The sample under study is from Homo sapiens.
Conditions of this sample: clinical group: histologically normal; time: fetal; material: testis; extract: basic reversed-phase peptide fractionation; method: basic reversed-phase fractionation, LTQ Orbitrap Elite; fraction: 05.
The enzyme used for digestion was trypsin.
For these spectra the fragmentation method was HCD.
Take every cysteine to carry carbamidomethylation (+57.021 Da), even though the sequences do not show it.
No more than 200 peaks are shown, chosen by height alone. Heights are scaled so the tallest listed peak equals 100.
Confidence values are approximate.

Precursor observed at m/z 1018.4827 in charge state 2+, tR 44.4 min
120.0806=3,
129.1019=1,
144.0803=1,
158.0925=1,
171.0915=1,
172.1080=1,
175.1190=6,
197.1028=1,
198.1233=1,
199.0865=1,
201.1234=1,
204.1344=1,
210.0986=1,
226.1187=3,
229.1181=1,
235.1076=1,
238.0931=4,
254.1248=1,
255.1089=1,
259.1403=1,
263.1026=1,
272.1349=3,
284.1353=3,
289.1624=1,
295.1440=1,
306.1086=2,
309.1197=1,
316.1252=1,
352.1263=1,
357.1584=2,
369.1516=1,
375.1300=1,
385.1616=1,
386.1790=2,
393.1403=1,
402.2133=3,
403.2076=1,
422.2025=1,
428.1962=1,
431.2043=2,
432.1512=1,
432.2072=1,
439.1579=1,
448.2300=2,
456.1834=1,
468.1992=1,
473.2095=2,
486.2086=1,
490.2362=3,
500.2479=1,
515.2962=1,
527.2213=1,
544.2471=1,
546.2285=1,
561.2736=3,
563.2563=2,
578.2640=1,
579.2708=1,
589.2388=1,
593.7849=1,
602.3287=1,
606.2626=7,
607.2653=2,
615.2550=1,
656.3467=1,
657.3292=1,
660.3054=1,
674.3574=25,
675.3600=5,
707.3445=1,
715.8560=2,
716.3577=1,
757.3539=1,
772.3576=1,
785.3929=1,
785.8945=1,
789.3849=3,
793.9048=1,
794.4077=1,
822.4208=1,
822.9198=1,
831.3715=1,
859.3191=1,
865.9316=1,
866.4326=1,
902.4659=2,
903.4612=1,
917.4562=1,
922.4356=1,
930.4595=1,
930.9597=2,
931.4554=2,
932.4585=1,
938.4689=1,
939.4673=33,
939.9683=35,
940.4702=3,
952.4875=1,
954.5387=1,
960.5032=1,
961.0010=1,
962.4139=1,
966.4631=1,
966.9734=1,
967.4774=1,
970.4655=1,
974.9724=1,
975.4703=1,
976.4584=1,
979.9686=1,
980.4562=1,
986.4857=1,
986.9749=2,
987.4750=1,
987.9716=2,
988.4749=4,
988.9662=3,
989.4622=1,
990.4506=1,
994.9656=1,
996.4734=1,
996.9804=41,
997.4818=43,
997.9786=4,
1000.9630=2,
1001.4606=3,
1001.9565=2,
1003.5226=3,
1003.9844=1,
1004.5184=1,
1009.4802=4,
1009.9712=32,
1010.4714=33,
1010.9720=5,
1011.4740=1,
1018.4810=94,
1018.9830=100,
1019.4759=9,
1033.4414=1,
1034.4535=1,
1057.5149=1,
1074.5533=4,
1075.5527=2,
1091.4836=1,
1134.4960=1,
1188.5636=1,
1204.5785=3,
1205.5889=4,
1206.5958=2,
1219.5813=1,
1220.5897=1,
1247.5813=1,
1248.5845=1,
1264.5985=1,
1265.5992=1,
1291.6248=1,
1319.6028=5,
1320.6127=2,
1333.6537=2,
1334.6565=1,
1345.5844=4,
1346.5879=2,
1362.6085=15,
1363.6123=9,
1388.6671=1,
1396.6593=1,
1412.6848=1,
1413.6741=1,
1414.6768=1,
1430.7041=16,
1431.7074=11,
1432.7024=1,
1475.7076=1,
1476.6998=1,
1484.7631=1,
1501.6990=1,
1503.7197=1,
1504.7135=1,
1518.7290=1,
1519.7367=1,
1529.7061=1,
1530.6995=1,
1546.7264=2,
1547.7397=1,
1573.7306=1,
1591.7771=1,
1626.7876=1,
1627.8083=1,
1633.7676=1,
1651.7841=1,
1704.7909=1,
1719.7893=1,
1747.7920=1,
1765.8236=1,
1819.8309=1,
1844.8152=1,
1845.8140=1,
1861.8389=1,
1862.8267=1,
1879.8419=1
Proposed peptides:
1) [Carbamyl]-DFSGRPQMATLDIASNNR (very high)
Modifications: carbamylation on the N-terminus
Precursor mass error: -1.6 ppm
Backbone bonds with an ion: 17 of 17
Taxon: Homo sapiens
Neutral mass: 2034.951 Da
Order taken from the database: none
Ion assignments:
120.0806,immonium F
158.0925,y1-NH3
175.1190,y1
198.1233,internal-PQ-CO
201.1234,internal-LD-CO
226.1187,internal-PQ
229.1181,internal-LD
235.1076,internal-FS
272.1349,y2-NH3
289.1624,y2
306.1086,b2
316.1252,internal-SNN
357.1584,internal-PQM
375.1300,b3-H2O
386.1790,y3-NH3
393.1403,b3
403.2076,y3
428.1962,internal-PQMA
432.1512,b4-H2O
448.2300,internal-FSGR
473.2095,y4-NH3
490.2362,y4
544.2471,y5-NH3
561.2736,y5
578.2640,a5
579.2708,a5 iso1
589.2388,b5-NH3
606.2626,b5
607.2653,b5 iso1
656.3467,y6-H2O
657.3292,y6-NH3
674.3574,y6
675.3600,y6 iso1
707.3445,y13-NH3 2+
715.8560,y13 2+
716.3577,y13 2+ iso1
772.3576,y7-NH3
785.3929,y14-NH3 2+
785.8945,y14-NH3 2+ iso1
789.3849,y7
793.9048,y14 2+
794.4077,y14 2+ iso1
822.4208,y15 2+
822.9198,y15 2+ iso1
831.3715,b7
865.9316,y16 2+
866.4326,y16 2+ iso1
902.4659,y8
903.4612,y8 iso1
930.4595,y17-H2O 2+
930.9597,y17-NH3 2+
931.4554,y17-NH3 2+ iso1
939.4673,y17 2+
939.9683,y17 2+ iso1
940.4702,y17 2+ iso2
962.4139,b8
986.4857,y9-NH3
1003.5226,y9
1004.5184,y9 iso1
1009.4802,p-H2O 2+
1009.9712,p-NH3 2+
1010.4714,p-NH3 2+ iso1
1010.9720,p-NH3 2+ iso2
1011.4740,p-NH3 2+ iso3
1018.4810,p 2+
1018.9830,p 2+ iso1
1019.4759,p 2+ iso2
1074.5533,y10
1075.5527,y10 iso1
1134.4960,b10
1188.5636,y11-NH3
1205.5889,y11
1206.5958,y11 iso1
1219.5813,a11
1220.5897,a11 iso1
1247.5813,b11
1248.5845,b11 iso1
1333.6537,y12
1334.6565,y12 iso1
1345.5844,b12-NH3
1346.5879,b12-NH3 iso1
1362.6085,b12
1363.6123,b12 iso1
1412.6848,y13-H2O
1413.6741,y13-NH3
1414.6768,y13-NH3 iso1
1430.7041,y13
1431.7074,y13 iso1
1432.7024,y13 iso2
1518.7290,a14
1519.7367,a14 iso1
1529.7061,b14-NH3
1530.6995,b14-NH3 iso1
1546.7264,b14
1547.7397,b14 iso1
1626.7876,y15-NH3
1633.7676,b15
1747.7920,b16
1844.8152,b17-NH3
1845.8140,b17-NH3 iso1
1861.8389,b17
1862.8267,b17 iso1